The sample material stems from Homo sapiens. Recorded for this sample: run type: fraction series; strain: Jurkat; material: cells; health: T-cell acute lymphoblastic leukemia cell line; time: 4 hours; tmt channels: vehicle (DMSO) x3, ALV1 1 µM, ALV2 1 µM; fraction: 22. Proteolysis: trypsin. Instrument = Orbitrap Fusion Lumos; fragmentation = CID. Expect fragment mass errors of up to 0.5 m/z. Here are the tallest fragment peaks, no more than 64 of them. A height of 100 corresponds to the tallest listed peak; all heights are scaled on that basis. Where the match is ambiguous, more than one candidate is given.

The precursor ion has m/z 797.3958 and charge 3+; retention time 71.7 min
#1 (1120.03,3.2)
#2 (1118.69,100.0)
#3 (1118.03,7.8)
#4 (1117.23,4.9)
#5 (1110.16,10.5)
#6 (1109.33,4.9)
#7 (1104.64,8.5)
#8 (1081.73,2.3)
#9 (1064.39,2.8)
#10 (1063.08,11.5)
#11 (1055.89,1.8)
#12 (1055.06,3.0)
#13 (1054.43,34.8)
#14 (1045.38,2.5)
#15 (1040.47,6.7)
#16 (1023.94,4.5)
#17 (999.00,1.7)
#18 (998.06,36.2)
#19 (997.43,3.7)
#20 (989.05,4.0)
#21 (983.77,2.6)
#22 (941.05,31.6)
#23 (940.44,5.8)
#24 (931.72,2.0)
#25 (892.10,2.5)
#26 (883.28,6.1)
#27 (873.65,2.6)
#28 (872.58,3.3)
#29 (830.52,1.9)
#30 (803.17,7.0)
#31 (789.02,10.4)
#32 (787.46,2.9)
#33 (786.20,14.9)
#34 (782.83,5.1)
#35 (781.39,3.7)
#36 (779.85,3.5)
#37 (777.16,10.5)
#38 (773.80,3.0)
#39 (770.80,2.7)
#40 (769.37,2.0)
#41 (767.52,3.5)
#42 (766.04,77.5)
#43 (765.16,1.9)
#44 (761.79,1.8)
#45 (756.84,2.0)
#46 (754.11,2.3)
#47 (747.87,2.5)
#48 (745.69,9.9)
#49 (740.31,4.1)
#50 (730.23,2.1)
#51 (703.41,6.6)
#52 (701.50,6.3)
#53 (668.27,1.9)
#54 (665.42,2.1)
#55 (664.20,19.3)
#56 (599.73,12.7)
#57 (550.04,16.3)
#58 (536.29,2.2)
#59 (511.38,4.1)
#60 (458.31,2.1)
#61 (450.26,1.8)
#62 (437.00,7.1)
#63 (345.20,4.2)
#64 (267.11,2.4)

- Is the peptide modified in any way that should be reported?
  Yes, a TMT 6/10/11-plex tag on the N-terminus, a TMT 6/10/11-plex tag on K4 and carbamidomethylation on C11.

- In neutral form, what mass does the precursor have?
  From (m/z − 1.00728) × 3 we get 2389.166 Da.

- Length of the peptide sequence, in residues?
  Residues: 16.

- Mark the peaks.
  267.11 y2-NH3 | 345.20 b1 | 458.31 b2 | 511.38 y4 | 550.04 b6^2+ | 599.73 b7^2+ | 664.20 b8^2+ | 745.69 b9^2+ | 786.20 y6 | 803.17 b10^2+ | 872.58 b4 | 940.44 b12^2+ | 1054.43 b14^2+ | 1064.39 y8 | 1118.03 b15^2+

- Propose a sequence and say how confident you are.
  [+229.1629]-DIGK[+229.1629]PEVEYDC[+57.0215]DNLQH
Reliability: confident

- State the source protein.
  E3 ubiquitin-protein ligase TRIM33 (TRIM33, Q9UPN9), residues 933 to 948.